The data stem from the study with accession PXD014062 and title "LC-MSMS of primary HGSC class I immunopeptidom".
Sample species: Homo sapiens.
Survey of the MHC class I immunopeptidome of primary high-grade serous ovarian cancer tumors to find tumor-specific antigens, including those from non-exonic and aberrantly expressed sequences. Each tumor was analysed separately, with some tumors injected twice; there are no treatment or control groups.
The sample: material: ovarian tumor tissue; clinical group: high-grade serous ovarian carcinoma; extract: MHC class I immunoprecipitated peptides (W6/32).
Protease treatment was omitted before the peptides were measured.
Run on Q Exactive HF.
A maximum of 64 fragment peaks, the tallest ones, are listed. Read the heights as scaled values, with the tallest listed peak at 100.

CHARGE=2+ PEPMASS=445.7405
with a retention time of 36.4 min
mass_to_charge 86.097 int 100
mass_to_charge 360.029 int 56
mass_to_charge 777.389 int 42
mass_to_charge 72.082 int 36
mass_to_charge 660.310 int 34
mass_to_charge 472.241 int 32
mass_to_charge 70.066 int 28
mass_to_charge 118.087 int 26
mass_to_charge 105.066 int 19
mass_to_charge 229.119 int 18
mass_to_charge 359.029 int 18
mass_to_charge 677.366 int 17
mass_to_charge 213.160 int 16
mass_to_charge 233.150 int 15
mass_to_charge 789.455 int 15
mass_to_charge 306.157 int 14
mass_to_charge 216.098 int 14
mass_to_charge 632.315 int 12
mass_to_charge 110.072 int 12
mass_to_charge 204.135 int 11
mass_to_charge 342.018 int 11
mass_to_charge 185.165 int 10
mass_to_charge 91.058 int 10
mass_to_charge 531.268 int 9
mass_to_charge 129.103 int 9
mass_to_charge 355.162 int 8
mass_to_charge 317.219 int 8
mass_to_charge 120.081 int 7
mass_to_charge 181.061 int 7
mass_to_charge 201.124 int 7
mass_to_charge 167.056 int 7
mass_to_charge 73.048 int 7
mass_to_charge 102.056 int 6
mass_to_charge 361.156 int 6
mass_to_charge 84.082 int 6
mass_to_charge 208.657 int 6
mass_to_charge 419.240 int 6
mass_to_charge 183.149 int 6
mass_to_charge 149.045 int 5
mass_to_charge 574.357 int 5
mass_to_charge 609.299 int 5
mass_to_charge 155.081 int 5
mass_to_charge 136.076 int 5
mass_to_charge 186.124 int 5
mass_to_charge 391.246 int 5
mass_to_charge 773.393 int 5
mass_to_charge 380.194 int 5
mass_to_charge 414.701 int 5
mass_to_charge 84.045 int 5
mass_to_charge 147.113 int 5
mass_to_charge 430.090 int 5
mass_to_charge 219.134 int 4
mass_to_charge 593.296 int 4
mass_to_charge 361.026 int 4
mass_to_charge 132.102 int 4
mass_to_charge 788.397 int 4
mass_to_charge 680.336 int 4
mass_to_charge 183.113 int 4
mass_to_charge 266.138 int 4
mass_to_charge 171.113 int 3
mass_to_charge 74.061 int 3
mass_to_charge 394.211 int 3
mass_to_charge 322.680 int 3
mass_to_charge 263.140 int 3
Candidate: LPAHPGAEV - 0.99
Mods: none | Calculated mass: 889.4658 Da | Precursor mass error: +0.8 ppm | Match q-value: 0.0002 | Protein: Butyrophilin subfamily 3 member A3 (BTN3A3, O00478) | Position in protein: 556-564 | Taxon: Homo sapiens | Measured neutral mass: 889.466 Da | Residues the ladder does not order: P5-A7
Peak assignments: y1+ 118.09, y5+ 472.24, y6+ 609.30, y7+ 680.34, y8+ 777.39, b4+ 419.24, b7++ 322.68, b8+ 773.39, y2-H2O+ 229.12, y8-H2O++ 380.19, a2+ 183.15, a4+ 391.25, int PG 155.08, int PAH 306.16, int PGAE 355.16, int PAHPGA 531.27, Imm-P 70.07, Imm-V 72.08, Imm-E-H2O 84.05, Imm-L/I 86.10, Imm-E 102.06, Imm-H 110.07